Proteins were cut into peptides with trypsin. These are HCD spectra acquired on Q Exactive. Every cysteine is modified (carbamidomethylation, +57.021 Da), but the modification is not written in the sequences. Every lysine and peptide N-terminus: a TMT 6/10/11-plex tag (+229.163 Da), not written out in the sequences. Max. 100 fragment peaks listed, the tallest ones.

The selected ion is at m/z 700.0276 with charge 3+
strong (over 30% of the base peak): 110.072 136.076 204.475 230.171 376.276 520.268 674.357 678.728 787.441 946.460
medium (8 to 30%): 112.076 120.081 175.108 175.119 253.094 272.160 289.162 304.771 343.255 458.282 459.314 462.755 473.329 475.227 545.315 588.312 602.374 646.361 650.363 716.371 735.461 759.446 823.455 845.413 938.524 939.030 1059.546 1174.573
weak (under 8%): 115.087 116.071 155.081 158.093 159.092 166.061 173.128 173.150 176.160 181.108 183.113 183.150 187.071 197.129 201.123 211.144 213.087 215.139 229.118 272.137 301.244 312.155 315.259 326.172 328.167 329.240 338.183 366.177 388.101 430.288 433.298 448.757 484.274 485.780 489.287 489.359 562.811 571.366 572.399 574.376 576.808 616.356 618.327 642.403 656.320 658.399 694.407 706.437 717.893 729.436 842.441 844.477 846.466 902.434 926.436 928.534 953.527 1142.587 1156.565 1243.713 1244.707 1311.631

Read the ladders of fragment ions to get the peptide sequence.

The precursor at m/z 700.0276, charge 3+, has a neutral mass of 2097.061 Da.

y series read C-terminus first; origin at water plus a proton (19.018):
y1 175.119: +156.101 = R
y(n) 289.162: +114.043 = perhaps N, or G + G
y(n) 475.227: +186.065 = a mass that would fit W, or A + D, or E + G
y(n) 588.312: +113.085 = L/I
y(n) 716.371: +128.059 = Q
y(n) 845.413: +129.042 = E
y(n) 946.460: +101.047 = T
y(n) 1059.546: +113.086 = L/I
y(n) 1174.573: +115.027 = D
y(n) 1311.631: +137.058 = H
MH+ exceeds the last y ion by 786.44, corresponding to an unread stretch

b series, read from the N-terminus, starting from a proton (1.007):
b1 343.255: +342.248 = L/I with the terminal +229.16
b2 430.288: +87.033 = S
b3 545.315: +115.027 = D
b4 674.357: +129.042 = E
b5 787.441: +113.084 = L/I

Together the steps give LSDELHDLTEQL{186.065}{114.043}R, with each open stretch written as its mass. Leu and Ile weigh the same, so both are written L.

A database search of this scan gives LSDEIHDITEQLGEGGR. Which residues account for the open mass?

186.065: GE, 186.064 by calculation
114.043: GG, 114.043 by calculation
Whole peptide: calculated 2097.054 Da, measured 2097.061.

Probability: 0.99
Annotation: 110.072 imm H, 674.357 b(4), 230.171 tag ion, 520.268 b(7)(2+), 787.441 b(5), 946.460 y(9), 545.315 b(3), 1174.573 y(11), 253.094 HD internal, 1059.546 y(10), 175.119 y(1), 289.162 y(3), 343.255 b(1), 845.413 y(8), 588.312 y(6), 646.361 a(4), 475.227 y(5), 759.446 a(5), 716.371 y(7), 462.755 b(6)(2+), 315.259 a(1), 158.093 y(1)-NH3, 201.123 DI-CO internal, 366.177 IHD internal, 656.320 y(12)(2+), 197.129 IT-H2O internal, 618.327 b(9)-H2O(2+), 576.808 b(8)(2+), 187.071 GE internal, 272.137 y(3)-NH3, 229.118 DI internal, 1311.631 y(12), 430.288 b(2), 215.139 IT internal, 1156.565 y(11)-H2O